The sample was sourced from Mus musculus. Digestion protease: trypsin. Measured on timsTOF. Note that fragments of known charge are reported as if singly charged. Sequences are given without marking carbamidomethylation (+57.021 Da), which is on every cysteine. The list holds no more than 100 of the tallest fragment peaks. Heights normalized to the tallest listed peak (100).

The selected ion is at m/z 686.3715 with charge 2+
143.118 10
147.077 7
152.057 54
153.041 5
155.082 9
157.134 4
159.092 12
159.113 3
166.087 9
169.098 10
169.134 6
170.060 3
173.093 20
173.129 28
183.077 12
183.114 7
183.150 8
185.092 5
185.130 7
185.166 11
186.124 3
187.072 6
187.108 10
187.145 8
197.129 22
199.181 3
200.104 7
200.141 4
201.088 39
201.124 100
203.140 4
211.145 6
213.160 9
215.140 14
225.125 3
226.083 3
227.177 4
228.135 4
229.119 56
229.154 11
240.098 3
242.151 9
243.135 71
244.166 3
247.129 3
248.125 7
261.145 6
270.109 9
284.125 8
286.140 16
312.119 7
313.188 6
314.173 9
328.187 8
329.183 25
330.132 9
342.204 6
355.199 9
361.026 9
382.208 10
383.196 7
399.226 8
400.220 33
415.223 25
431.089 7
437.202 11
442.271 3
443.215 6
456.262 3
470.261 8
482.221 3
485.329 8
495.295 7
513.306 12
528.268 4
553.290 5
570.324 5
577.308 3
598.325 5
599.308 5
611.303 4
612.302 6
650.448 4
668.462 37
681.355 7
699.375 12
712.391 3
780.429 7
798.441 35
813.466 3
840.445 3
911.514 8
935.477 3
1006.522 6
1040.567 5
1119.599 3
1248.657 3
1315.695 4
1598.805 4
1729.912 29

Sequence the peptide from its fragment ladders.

The precursor is at m/z 686.3715, its charge is 2+, and its neutral mass is 1370.728 Da.

b ladder from the N-terminus, baseline proton = 1.007:
b2 201.124: +200.117 = a gap consistent with L/I + S, or T + V
b3 329.183: +128.059 = Q
b4 400.220: +71.037 = A
b5 513.306: +113.086 = L/I
b6 570.324: +57.018 = G
b7 699.375: +129.051 = E
b8 798.441: +99.066 = V
b9 911.514: +113.073 = L/I
b10 1040.567: +129.053 = E
Gap from the last b ion to MH+ - H2O: 313.16 = residues not identified by this step

These singly charged ions give only part of the sequence: <200.117>QALGEVLE<313.16>. L stands for leucine or isoleucine, which have the same mass.

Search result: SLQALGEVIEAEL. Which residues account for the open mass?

SL weighs 200.116, for the gap of 200.117.
AEL weighs 313.164, for the gap of 313.16.
The peptide's calculated mass is 1370.729 Da.

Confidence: 99%
Peak labels:
173.129,a2
183.114,b2-H2O
201.124,b2
242.151,int ALG
243.135,y2-H2O
261.145,y2
286.140,int GEV
312.119,int EAE-H2O
313.188,int LQA
314.173,y3-H2O
329.183,b3
330.132,int EAE
342.204,int EVI
382.208,b4-H2O
383.196,b4-NH3
399.226,int LGEV
400.220,b4
443.215,y4-H2O
495.295,b5-H2O
513.306,b5
570.324,b6
681.355,b7-H2O
699.375,b7
780.429,b8-H2O
798.441,b8
911.514,b9
1040.567,b10